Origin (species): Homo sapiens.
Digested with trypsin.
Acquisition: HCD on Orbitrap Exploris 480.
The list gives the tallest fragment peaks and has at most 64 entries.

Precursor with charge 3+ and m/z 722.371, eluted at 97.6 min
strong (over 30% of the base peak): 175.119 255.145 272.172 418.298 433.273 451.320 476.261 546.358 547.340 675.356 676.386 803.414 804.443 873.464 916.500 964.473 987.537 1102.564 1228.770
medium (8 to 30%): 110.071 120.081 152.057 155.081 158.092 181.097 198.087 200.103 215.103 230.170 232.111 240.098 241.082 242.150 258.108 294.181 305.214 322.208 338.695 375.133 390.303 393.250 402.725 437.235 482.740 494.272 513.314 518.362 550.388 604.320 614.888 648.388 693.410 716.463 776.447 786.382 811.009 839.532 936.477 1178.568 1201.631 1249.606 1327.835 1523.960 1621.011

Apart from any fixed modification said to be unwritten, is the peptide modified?
Yes, a TMTpro tag on the N-terminus and carbamidomethylation on C5.

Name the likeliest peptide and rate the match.
[TMTpro]-LEEQC[Carbamidomethyl]VDALQAQGFPR
Confidence: high

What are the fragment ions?
ion	m/z
y1	175.119
y2	272.172
y4	476.261
y5	604.320
y6	675.356
y7	803.414
y8	916.500
y9	987.537
y9^2+	494.272
y10	1102.564
y11	1201.631
b1	418.298
b2	547.340
b3	676.386
b4	804.443
b5	964.473
b7	1178.568
b8	1249.606
y1-NH3	158.092
y2-NH3	255.145
y7-NH3	786.382
a1	390.303
a3	648.388
a4	776.447
a5	936.477
QA internal	200.103
VD internal	215.103
EQ-H2O internal	240.098
LQ internal	242.150
EQ internal	258.108
C[Carbamidomethyl]VD internal	375.133
Imm-F	120.081
whole tag	305.214
Probable co-eluting peptide: [TMTpro]-QLPPVVPVSK[TMTpro]PGALR (3+), giving y5 513.314, b2 546.358, b5 839.532, y9 1228.770, y10 1327.835, y12 1523.960, y13 1621.011